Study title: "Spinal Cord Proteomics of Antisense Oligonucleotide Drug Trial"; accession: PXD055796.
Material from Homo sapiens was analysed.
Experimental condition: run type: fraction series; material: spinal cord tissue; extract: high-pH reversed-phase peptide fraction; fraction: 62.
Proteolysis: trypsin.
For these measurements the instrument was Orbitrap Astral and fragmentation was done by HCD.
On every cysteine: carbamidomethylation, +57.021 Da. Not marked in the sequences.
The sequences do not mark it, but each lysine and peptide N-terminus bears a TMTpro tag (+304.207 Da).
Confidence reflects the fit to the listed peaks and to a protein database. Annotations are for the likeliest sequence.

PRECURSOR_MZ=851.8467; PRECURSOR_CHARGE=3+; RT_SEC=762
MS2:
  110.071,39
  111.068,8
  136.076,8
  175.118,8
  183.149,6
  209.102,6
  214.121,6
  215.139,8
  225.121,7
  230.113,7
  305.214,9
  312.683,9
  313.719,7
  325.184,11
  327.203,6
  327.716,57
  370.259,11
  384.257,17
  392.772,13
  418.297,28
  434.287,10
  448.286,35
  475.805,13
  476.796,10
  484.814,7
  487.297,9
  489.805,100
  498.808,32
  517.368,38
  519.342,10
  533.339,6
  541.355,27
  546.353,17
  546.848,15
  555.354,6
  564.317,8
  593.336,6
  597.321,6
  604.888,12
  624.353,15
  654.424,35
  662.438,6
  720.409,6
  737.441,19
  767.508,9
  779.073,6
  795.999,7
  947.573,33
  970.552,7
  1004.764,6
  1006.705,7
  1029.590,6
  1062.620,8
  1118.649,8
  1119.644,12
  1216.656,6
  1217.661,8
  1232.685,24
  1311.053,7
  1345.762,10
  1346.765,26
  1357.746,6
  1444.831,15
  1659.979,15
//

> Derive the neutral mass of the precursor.
2552.518 Da, where the mass equals 3 times (m/z − 1.00728).

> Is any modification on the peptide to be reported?
No modifications to list.

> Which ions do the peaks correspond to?
- b6-H2O²⁺, 489.805
- b3²⁺, 327.716
- immonium H, 110.071
- b2, 517.368
- b5²⁺, 448.286
- b3, 654.424
- y8, 947.573
- b6²⁺, 498.808
- b1, 418.297
- y11, 1232.685
- y6, 737.441
- b4²⁺, 384.257
- b7-H2O²⁺, 546.353
- y13, 1444.831
- y5, 624.353
- b7-NH3²⁺, 546.848
- b8²⁺, 604.888
- internal NPL, 325.184
- y12, 1345.762
- y4, 487.297
- b4, 767.508
- y5²⁺, 312.683
- whole tag, 305.214
- y1, 175.118
- internal TL, 215.139
- y10, 1118.649
- internal QT, 230.113
- b7²⁺, 555.354
- internal HA, 209.102
- internal VLN, 327.203
- y6-NH3, 720.409

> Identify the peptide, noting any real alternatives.
LVHLQTLVLNGNPLLHAQLR - secure, 99%

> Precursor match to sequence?
Calculated m/z: 851.8486; error: -2.2 ppm.